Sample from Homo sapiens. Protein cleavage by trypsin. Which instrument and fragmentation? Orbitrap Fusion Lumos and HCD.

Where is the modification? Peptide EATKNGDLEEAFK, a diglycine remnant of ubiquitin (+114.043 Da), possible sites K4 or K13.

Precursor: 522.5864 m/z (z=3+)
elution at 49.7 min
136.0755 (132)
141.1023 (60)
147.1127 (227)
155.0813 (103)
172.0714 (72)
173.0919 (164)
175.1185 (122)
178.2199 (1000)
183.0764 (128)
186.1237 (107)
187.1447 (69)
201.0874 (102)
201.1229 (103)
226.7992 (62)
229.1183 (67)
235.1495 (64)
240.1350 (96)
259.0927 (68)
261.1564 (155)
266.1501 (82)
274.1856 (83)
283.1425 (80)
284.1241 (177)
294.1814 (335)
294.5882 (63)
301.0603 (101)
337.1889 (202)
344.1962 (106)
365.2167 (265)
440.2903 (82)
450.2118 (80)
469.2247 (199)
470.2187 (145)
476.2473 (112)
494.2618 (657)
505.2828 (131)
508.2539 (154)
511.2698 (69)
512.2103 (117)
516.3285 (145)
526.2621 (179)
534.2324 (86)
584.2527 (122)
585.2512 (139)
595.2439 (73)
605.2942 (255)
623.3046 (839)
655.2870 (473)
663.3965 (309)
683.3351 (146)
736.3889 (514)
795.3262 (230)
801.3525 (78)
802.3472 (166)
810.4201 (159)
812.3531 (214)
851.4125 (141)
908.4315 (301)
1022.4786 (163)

Site: K4. Peptide: EATK[+114.0429]NGDLEEAFK. The modification must be on K4, not on K13, to fit y4 at 494.2618, y5 at 623.3046 and y6 at 736.3889.

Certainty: 0.99
Assignments: 147.1127 y1 +K, 294.1814 y2 +F, 365.2167 y3 +A, 494.2618 y4 +E, 623.3046 y5 +E, 736.3889 y6 +L, 851.4125 y7 +D, 908.4315 y8 +G, 1022.4786 y9 +N, 683.3351 y11^2+ +TK[+114.0429], 201.0874 b2 +EA, 476.2473 y4-18, 605.2942 y5-18, 183.0764 b2-18, 284.1241 b3-18, 526.2621 b4-18, 812.3531 b7-18, 173.0919 a2, 172.0714 int NG, 201.1229 int DL-28, 229.1183 int DL, 259.0927 int EE